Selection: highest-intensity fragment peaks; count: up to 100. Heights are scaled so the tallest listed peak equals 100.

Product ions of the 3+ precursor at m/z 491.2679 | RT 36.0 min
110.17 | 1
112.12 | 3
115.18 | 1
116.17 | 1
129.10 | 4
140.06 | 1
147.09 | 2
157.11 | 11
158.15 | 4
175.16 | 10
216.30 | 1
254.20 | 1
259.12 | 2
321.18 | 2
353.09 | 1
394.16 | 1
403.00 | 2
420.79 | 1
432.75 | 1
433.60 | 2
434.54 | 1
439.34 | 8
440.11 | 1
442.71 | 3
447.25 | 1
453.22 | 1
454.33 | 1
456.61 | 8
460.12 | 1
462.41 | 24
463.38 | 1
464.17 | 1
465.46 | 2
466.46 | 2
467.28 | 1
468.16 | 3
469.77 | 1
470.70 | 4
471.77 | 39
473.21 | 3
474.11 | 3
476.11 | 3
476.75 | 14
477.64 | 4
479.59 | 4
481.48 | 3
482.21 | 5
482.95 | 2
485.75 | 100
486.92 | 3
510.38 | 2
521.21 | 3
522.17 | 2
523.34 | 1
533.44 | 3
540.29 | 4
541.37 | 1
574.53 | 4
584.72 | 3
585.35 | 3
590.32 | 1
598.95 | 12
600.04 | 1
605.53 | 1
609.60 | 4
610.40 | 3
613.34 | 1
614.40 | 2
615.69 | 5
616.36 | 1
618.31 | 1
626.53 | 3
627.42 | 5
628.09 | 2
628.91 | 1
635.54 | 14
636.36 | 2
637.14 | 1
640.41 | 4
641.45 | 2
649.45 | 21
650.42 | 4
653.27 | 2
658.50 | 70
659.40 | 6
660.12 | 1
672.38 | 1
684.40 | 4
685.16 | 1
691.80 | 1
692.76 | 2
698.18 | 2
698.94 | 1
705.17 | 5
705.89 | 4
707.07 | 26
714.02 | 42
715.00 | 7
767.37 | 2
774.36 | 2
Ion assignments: 175.16 (y1 +R) | 658.50 (y10²⁺) | 540.29 (b4) | 585.35 (b9²⁺) | 635.54 (b5-H2O) | 129.10 (a1) | 157.11 (y1-H2O or b2²⁺) | 649.45 (b10²⁺ or y10-H2O²⁺) | 541.37 (b4 isotope) | 636.36 (b5-H2O isotope)
Best match: RRQVLMEQQQR (fair)
Neutral mass: 1470.782 Da

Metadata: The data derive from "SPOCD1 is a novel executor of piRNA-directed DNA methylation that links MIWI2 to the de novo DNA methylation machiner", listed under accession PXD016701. Sample species: Mus musculus. Recorded for this sample: material: foetal testis; time: embryonic day 16.5; genotype: Spocd1 HA-tagged (Spocd1HA/+); treatment: benzonase; extract: anti-HA immunoprecipitation. The protein sample was treated with trypsin for digestion. The mass spectrometer used was Orbitrap Fusion Lumos, with HCD as the fragmentation method. Expect fragment mass errors of up to 0.5 m/z.